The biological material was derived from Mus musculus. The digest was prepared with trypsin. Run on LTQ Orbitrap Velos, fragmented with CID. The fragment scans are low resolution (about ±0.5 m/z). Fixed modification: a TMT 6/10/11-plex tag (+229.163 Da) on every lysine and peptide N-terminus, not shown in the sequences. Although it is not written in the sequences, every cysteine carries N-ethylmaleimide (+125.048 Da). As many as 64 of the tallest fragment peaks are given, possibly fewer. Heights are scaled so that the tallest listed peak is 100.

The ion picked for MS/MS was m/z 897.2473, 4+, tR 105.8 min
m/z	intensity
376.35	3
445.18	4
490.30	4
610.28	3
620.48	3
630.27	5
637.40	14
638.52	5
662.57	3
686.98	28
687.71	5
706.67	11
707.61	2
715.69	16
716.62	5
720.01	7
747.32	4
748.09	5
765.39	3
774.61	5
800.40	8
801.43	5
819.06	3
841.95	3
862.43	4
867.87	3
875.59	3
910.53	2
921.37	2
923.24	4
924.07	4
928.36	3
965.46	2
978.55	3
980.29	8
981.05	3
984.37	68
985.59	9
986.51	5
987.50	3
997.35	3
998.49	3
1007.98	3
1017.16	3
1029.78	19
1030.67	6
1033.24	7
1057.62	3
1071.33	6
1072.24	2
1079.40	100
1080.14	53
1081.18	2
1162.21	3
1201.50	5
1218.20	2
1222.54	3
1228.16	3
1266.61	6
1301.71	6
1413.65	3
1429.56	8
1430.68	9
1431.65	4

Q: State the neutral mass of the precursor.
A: It comes to 3584.960 Da, via (m/z − 1.00728) × 4.

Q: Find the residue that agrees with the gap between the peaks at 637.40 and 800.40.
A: The match is tyrosine (Y): gap 163.00, residue mass 163.06.

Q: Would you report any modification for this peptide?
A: No, nothing to report.

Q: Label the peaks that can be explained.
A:
- 376.35: y1 +K
- 490.30: y2 +N
- 637.40: y3 +F
- 800.40: y4 +Y
- 928.36: y5 +Q
- 1429.56: y10
- 715.69: y10^2
- 923.24: b13^2
- 1029.78: b15^2 +NV
- 1079.40: b16^2 +V
- 910.53: y5-H2O
- 638.52: y3 iso1
- 1430.68: y10 iso1

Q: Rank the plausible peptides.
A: NPTDKPVIGISTYNVVPFEAGQYFNK, 99%

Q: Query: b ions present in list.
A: b13, b15 and b16.

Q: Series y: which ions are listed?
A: y1, y2, y3, y4, y5 and y10.

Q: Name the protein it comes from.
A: Cytochrome c oxidase assembly protein COX11, mitochondrial (Cox11, Q6P8I6), residues 188 to 213.